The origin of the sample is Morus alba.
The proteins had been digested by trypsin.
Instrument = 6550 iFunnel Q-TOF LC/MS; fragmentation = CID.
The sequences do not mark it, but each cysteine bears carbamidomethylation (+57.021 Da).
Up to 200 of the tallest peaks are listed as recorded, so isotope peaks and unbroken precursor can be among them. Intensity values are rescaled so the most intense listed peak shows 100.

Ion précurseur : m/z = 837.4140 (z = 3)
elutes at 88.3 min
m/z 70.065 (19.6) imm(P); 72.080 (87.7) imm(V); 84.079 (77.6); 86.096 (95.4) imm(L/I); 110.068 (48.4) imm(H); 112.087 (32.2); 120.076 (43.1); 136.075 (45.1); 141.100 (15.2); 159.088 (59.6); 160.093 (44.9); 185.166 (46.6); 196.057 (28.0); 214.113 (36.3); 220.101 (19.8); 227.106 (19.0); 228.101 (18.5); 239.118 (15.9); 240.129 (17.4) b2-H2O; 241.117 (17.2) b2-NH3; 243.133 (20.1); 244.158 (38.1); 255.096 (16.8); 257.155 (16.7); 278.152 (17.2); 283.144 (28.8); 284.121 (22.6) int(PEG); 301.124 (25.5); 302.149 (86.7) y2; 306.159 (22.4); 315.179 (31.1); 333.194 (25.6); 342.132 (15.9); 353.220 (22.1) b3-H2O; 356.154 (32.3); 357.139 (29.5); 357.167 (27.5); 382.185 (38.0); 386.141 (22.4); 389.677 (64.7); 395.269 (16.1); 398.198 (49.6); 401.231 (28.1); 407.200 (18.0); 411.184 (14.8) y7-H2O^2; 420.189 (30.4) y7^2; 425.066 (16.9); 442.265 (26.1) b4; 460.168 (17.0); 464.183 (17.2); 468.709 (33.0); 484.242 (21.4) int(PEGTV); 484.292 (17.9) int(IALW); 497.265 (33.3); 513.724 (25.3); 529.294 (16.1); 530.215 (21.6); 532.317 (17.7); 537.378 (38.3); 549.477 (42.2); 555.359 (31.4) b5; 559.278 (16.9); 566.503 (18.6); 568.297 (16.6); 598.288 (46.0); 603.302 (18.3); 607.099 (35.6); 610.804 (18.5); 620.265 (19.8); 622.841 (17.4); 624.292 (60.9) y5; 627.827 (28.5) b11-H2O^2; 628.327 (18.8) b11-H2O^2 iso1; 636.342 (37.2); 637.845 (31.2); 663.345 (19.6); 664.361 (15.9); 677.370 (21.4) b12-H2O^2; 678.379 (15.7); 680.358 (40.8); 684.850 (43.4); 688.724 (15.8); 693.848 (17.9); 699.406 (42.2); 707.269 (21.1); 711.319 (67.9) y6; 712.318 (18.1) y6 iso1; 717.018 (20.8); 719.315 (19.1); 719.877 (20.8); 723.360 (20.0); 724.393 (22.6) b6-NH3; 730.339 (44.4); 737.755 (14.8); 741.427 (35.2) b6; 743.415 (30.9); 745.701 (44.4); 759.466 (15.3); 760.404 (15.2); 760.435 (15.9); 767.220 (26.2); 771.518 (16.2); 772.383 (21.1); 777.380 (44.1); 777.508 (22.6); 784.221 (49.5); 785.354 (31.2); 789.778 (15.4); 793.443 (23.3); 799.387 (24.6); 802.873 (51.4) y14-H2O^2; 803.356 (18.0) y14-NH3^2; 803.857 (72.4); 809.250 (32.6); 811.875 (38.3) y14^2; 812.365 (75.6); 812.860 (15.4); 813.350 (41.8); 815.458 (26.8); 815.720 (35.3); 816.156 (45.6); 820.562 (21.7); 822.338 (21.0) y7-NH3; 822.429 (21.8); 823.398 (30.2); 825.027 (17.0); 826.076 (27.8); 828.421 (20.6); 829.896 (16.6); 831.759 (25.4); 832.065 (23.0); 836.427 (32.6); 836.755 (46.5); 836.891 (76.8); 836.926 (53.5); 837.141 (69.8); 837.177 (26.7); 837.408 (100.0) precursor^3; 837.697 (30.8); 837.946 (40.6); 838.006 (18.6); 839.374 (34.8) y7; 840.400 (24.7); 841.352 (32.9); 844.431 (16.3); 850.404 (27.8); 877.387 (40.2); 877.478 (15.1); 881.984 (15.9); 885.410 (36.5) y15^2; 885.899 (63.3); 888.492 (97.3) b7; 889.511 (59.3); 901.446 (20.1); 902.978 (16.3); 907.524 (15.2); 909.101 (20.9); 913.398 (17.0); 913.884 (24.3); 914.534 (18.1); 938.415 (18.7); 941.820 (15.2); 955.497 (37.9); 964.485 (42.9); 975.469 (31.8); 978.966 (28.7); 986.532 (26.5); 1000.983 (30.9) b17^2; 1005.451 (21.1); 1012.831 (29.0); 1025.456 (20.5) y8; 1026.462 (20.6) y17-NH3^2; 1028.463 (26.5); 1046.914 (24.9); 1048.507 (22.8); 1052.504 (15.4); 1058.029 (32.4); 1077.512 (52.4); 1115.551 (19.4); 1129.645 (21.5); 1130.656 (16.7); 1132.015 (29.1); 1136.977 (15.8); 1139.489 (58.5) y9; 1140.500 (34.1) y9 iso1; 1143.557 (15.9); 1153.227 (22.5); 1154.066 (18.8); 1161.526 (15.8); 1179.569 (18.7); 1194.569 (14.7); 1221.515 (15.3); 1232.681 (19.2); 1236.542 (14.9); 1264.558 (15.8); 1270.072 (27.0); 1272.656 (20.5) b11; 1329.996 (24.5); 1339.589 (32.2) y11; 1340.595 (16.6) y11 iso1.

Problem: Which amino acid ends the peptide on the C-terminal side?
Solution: It is tryptophan (W).

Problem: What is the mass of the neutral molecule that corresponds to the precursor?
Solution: Applying (m/z − 1.00728) × 3 yields 2509.220 Da.

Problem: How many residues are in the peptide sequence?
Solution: 21 residues.

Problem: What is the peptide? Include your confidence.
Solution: KEIALWFPEGTVNWQSNAHPW
P(correct): 99%

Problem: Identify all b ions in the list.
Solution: b4, b5, b6, b7, b11 and b17.

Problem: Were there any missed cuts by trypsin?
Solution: 1: after K1.

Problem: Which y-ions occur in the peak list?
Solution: y2, y5, y6, y7, y8, y9, y11, y14 and y15.